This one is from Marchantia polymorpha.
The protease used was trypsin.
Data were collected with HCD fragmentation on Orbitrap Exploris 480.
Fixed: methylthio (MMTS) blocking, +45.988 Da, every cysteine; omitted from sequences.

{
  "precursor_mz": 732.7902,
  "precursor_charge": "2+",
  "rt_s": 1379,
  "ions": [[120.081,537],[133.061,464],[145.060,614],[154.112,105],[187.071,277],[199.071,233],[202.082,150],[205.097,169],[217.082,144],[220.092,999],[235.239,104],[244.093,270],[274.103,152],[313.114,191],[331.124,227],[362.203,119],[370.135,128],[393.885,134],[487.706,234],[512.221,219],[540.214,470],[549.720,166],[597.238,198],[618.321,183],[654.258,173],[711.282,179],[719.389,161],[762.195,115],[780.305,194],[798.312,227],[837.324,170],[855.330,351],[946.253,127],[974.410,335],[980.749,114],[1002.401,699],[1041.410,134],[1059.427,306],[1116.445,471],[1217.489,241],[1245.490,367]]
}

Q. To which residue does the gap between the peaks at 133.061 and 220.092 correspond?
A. The distance between the peaks is 87.031, which fits the residue mass of serine (S), 87.032.

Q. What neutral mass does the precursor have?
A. That works out to 1463.566 Da: (m/z − 1.00728) × 2.

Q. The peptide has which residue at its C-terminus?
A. Glycine (G)

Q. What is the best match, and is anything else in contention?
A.
1) GGSGGSHGGGSGFGGESGG: 0.99

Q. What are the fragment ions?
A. 133.061: y2; 220.092: y3; 202.082: b3; 540.214: b7; 597.238: b8; 654.258: b9; 711.282: b10; 798.312: b11; 855.330: b12; 1002.401: b13; 1059.427: b14; 1116.445: b15; 1245.490: b16; 331.124: y4-H2O; 780.305: b11-H2O; 837.324: b12-H2O; 1041.410: b14-H2O; 549.720: b15-H2O^2+; 512.221: a7; 974.410: a13; 1217.489: a16; 145.060: internal GS; 187.071: internal GE; 199.071: internal ES-H2O; 205.097: internal GF; 217.082: internal ES; 244.093: internal GGE; 274.103: internal GES; 120.081: F immonium

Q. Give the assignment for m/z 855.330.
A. m/z 855.330 is b12: the first 12 residues (GGSGGSHGGGSG), charge 1+.